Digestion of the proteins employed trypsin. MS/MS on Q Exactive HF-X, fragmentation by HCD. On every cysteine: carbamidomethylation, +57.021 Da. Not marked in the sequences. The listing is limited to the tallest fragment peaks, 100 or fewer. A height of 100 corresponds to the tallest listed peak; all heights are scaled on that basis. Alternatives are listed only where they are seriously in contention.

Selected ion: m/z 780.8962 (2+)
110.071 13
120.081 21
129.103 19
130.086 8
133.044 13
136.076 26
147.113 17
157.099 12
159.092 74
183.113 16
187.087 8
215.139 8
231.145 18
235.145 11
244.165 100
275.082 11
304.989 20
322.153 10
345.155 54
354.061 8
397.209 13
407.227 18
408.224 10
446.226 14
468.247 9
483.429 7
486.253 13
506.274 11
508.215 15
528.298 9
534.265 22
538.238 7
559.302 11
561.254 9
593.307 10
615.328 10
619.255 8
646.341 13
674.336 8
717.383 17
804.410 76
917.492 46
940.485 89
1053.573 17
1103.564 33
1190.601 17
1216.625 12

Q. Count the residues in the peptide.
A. 13 amino acid residues.

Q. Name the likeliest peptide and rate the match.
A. {"TGWYLPEVAHPYK": "98%"}

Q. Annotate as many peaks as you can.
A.
imm(H): 110.071
y1-H2O: 129.103
y1-NH3: 130.086
imm(Y): 136.076
y1: 147.113
imm(W): 159.092
b3: 345.155
int PEVA: 397.209
y3: 407.227
b4: 508.215
int PEVAH: 534.265
y5: 615.328
y8: 940.485
y9: 1053.573
y10: 1216.625